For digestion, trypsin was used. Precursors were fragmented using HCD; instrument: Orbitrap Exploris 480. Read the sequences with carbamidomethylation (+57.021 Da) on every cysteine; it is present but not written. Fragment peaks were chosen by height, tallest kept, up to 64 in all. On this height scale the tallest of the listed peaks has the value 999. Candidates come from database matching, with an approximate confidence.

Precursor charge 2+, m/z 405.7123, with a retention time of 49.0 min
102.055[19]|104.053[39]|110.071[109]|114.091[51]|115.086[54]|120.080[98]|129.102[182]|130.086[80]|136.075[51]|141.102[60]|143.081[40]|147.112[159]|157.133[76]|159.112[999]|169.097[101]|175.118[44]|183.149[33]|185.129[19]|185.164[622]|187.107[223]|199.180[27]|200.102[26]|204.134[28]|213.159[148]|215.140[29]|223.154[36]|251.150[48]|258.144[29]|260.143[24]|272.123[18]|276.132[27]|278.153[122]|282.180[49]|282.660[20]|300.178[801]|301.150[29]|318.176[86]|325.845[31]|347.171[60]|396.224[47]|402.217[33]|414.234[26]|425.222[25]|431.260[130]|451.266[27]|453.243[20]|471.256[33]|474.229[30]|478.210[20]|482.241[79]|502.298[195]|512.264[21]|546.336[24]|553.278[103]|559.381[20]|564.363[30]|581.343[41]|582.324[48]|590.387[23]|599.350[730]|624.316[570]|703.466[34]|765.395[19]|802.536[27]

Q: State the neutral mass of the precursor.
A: That works out to 809.410 Da: (m/z − 1.00728) × 2.

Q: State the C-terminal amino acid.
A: K (lysine).

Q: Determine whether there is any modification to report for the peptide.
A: Modifications to report: none.

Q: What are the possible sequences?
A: {"SVAAGFMK": "high, 99%"}

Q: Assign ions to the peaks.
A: 159.112 is a2; 624.316 is y6; 187.107 is b2; 129.102 is y1-H2O; 147.112 is y1; 278.153 is y2; 553.278 is y5; 169.097 is b2-H2O; 120.080 is F immonium; 130.086 is y1-NH3; 482.241 is y4; 347.171 is internal AAGF; 104.053 is M immonium; 258.144 is b3; 276.132 is internal AGF; 200.102 is internal AAG; 425.222 is y3; 260.143 is y2-H2O
Probably mixed in: VIPALNGK, 2+, precursor 406.25. Ions: 204.134 is y2; 213.159 is b2; 318.176 is y3; 431.260 is y4; 502.298 is y5; 599.350 is y6